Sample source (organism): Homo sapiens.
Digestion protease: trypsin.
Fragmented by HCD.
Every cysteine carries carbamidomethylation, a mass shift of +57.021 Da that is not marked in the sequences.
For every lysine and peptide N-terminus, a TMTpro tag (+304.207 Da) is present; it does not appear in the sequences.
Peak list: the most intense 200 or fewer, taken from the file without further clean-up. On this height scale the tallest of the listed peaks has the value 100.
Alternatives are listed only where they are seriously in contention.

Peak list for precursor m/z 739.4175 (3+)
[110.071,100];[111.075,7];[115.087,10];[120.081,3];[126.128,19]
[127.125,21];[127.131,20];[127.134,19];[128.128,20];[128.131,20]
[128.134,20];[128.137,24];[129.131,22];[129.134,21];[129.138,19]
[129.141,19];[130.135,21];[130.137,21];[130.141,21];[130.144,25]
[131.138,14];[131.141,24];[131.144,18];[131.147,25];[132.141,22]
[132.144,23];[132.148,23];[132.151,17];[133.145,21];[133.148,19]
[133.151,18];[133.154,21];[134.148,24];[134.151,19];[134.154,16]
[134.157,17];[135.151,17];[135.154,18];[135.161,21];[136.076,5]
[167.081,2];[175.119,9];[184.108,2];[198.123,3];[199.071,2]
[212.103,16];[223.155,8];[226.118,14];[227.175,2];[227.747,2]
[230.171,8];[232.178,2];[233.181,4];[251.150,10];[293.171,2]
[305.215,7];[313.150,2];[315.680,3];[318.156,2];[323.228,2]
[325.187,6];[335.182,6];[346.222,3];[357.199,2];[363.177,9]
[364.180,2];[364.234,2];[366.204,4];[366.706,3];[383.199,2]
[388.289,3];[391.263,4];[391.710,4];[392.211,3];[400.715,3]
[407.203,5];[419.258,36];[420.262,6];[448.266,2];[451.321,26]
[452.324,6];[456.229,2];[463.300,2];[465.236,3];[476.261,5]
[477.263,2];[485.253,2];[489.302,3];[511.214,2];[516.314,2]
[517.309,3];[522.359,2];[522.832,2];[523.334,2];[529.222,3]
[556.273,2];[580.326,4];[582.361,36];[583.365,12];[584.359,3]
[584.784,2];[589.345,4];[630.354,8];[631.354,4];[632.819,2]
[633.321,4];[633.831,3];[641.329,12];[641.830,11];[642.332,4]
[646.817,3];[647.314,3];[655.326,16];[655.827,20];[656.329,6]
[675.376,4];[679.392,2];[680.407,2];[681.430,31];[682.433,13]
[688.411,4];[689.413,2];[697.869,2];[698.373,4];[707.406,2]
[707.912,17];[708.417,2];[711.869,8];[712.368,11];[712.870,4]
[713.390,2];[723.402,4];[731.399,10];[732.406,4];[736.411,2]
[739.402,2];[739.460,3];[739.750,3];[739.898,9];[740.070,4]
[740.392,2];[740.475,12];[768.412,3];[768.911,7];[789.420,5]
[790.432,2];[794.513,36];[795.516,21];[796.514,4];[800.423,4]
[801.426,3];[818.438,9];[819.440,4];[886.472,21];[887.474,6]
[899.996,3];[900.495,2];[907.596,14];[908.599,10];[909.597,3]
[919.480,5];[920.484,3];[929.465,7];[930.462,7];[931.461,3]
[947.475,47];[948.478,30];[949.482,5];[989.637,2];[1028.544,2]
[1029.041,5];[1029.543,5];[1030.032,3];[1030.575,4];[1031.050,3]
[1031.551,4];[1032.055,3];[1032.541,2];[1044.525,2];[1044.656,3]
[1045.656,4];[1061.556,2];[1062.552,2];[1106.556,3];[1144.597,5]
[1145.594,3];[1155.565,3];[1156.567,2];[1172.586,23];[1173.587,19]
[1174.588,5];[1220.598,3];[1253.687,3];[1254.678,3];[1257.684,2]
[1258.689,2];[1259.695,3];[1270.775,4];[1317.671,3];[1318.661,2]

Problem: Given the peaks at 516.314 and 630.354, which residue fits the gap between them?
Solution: The difference is 114.040, which corresponds to asparagine (N), residue mass 114.043.

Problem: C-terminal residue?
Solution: K = lysine.

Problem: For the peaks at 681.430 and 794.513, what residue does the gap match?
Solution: Gap of 113.083 observed, consistent with residue mass 113.084 for leucine or isoleucine (L/I).

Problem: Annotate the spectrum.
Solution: Imm-H (110.071), b6 (947.475), b1 (419.258), y4 (794.513), y2 (582.361), y3 (681.430), b6 13C (948.478), y1 (451.321), reporter (131.147), reporter (130.144), reporter (134.148), reporter (131.141), reporter (128.137), b8 (1172.586), reporter (132.144), reporter (132.148), reporter (132.141), reporter (129.131), reporter (135.161), reporter (130.135), reporter (130.141), reporter (130.137), reporter (133.154), y4 13C (795.516), reporter (129.134), reporter (127.125), reporter (133.145), reporter (127.131), reporter (128.131), reporter (128.134), b9²⁺ 13C (655.827), reporter (128.128), reporter (133.148), b8 13C (1173.587), reporter (129.141), reporter (126.128), reporter (127.134), reporter (129.138), reporter (134.151), reporter (135.154), reporter (133.151), reporter (131.144), reporter (132.151), reporter (135.151), reporter (134.157), internal PN (212.103), b9²⁺ (655.326), reporter (134.154), y5 (907.596), reporter (131.138), internal PQ (226.118), y3 13C (682.433), y2 13C (583.365), b10²⁺ 13C (712.368), y5 13C (908.599), internal HL (251.150), b4 (731.399), internal PQH (363.177), b5 (818.438), b3 (630.354), b10²⁺ (711.869), internal HL-CO (223.155), b6-H2O 13C (930.462), Imm-H 13C (111.075), whole tag (305.215), b6-H2O (929.465), y1 13C (452.324), b1 13C (420.262), b9²⁺ 13C2 (656.329), a8 (1144.597), b6 13C2 (949.482), internal PQHL (476.261), a6 (919.480), b8 13C2 (1174.588), b5 13C (819.440), y4 13C2 (796.514), b4 13C (732.406), b5-H2O (800.423), a1 (391.263), b10²⁺ 13C2 (712.870), internal PQHLL (589.345), b3 13C (631.354), internal PQHLLV (688.411), y6 13C (1045.656), y5 13C2 (909.597), b5-H2O 13C (801.426), internal PQ-CO (198.123), b11²⁺ (768.412), b9-NH3²⁺ 13C (647.314), a6 13C (920.484), y6 (1044.656), a8 13C (1145.594), b9-NH3²⁺ (646.817), b6-H2O 13C2 (931.461), internal PNTSE (529.222), b8-NH3 (1155.565), internal HLL (364.234), y6²⁺ (522.832), b7 (1044.525), internal PQH 13C (364.180), internal PQHLLV 13C (689.413), internal PNT (313.150), internal PQHL 13C (477.263), internal HLLV (463.300), b8-NH3 13C (1156.567), b4-H2O (713.390), y6²⁺ 13C (523.334), b2 (516.314), internal PN-CO (184.108), internal LL (227.175)

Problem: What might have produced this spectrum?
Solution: NPNTSEPQHLLVMK
Reliability: near certain, 99%

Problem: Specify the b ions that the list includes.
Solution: b1, b2, b3, b4, b5, b6, b7, b8, b9, b10 and b11.

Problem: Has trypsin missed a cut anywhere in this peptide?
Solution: Zero.

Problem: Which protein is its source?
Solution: Sodium/potassium-transporting ATPase subunit alpha-1 (ATP1A1, P05023), residues 495 to 508.